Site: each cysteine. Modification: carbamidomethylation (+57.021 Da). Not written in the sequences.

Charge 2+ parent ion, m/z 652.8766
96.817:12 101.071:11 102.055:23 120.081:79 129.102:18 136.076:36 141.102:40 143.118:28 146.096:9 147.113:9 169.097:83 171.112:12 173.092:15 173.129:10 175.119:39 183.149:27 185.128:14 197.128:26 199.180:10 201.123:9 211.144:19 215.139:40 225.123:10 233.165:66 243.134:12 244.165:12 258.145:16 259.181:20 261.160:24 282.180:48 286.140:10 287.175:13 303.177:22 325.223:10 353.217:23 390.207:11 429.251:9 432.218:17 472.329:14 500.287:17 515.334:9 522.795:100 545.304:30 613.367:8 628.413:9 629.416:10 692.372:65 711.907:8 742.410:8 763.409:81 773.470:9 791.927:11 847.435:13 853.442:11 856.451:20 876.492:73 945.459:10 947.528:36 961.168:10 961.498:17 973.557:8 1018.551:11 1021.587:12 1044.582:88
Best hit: FLPALAFIEGAR
Estimated confidence: 0.90
Other possibilities: -
Modified residues: none; Molecular formula: C63H97N15O15; Monoisotopic mass: 1303.7289 Da; Mass error: +7.5 ppm; Cleavages seen: 9 of 11; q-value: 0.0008; Order not shown by the fragments: F1-L2, G10-A11
Labelled peaks:
102.06: imm. E
120.08: imm. F
141.10: PA-CO internal
169.10: PA internal
175.12: y1
183.15: LP-CO internal
185.13: AL internal
211.14: LP internal
215.14: IE-CO internal
225.12: IE-H2O internal
233.17: a2
243.13: IE internal
261.16: b2
282.18: LPA internal
303.18: y3
353.22: PALA internal
429.25: b4
432.22: y4
500.29: PALAF internal
522.80: y10++
545.30: y5
613.37: b6
692.37: y6
763.41: y7
876.49: y8
947.53: y9
1044.58: y10

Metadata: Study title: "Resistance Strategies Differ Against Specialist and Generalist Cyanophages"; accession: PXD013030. Conditions of this sample: organism: Synechococcus; treatment: cyanophage infection. The protease used was trypsin. Acquisition details: instrument Q Exactive, fragmentation HCD.